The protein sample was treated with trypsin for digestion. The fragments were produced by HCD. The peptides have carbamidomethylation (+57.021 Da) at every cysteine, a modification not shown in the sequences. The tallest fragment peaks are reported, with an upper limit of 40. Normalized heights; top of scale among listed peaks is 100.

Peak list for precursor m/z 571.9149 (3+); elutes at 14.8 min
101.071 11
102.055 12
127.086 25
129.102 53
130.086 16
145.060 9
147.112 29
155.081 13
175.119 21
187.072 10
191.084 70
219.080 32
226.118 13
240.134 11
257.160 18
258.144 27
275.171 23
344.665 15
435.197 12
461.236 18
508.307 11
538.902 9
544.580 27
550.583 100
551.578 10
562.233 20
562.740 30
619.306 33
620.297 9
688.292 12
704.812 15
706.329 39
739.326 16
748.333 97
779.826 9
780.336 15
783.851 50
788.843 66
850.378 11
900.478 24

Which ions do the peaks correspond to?
147.112	y1
275.171	y2
461.236	y4
619.306	y6
706.329	y7
850.378	y9
704.812	y14^2
748.333	y15^2
783.851	y16^2
219.080	b2
129.102	y1-H2O
130.086	y1-NH3
257.160	y2-H2O
258.144	y2-NH3
344.665	y7-H2O^2
739.326	y15-H2O^2
155.081	b2-CH4SO
191.084	a2
550.583	p-CH4SO^3
145.060	int. GS
187.072	int. EG
101.071	immonium Q
102.055	immonium E

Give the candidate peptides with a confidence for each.
M(ox)ASEREGSGSSGTGEQK (firm)

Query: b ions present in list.
b2.

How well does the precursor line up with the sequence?
By calculation the m/z is 571.9163, which means an error of -2.5 ppm.

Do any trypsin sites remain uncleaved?
1: after R5.

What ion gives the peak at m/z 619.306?
m/z 619.306 is assigned as y6, that is, the last 6 residues (GTGEQK), charge 1+.